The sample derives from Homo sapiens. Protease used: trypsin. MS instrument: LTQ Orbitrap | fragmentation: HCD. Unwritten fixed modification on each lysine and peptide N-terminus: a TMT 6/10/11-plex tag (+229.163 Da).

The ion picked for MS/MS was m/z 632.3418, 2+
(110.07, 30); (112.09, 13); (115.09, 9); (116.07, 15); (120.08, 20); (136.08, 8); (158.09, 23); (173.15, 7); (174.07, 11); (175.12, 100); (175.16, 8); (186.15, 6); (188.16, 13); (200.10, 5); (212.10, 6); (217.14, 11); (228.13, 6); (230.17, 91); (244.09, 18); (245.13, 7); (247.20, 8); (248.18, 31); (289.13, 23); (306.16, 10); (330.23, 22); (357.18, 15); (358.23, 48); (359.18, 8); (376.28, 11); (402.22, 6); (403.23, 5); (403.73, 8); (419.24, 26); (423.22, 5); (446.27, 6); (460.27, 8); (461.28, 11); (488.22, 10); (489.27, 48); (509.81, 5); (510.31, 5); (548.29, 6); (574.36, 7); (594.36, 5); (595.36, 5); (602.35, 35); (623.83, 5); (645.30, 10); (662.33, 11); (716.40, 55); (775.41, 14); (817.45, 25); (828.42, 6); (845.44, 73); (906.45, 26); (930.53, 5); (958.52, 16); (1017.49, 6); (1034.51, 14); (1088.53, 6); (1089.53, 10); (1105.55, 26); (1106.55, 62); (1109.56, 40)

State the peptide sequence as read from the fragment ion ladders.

In neutral form, the 2+ precursor at m/z 632.3418 has a mass of 1262.669 Da.

Beginning at water plus a proton (19.018), read the y ions from the C-terminus:
y1 175.12: +156.10 = R
y2 306.16: +131.04 = M
y3 419.24: +113.08 = L/I
y4 548.29: +129.05 = E
y5 662.33: +114.04 = N
y6 775.41: +113.08 = L/I
y7 906.45: +131.04 = M
Beyond the last y ion, up to the whole peptide (MH+): 357.23 = Q with the terminal +229.16

In the b series, reading runs from the N-terminus and begins at a proton (1.007):
b1 358.23: +357.22 = Q with the terminal +229.16
b2 489.27: +131.04 = M
b3 602.35: +113.08 = L/I
b4 716.40: +114.05 = N
b5 845.44: +129.04 = E
b6 958.52: +113.08 = L/I
Subtract the last b ion from the whole peptide (MH+, less water): 287.15 = maybe M + R, or T + W; order not shown

The match is the peptide QMLNELMR. Its calculated mass is 1262.668 Da. The mass differences alone cannot distinguish L from I.

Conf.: confident
Peak annotations:
112.09  immonium R-NH3
158.09  y1-NH3
175.12  y1
217.14  internal ML-CO
228.13  internal LN
230.17  whole tag
244.09  internal NE
245.13  internal ML
289.13  y2-NH3
306.16  y2
330.23  a1
357.18  internal LNE
358.23  b1
359.18  internal MLN
402.22  y3-NH3
419.24  y3
461.28  a2
488.22  internal MLNE
489.27  b2
548.29  y4
574.36  a3
602.35  b3
623.83  p-NH3++
645.30  y5-NH3
662.33  y5
716.40  b4
775.41  y6
817.45  a5
828.42  b5-NH3
845.44  b5
906.45  y7
930.53  a6
958.52  b6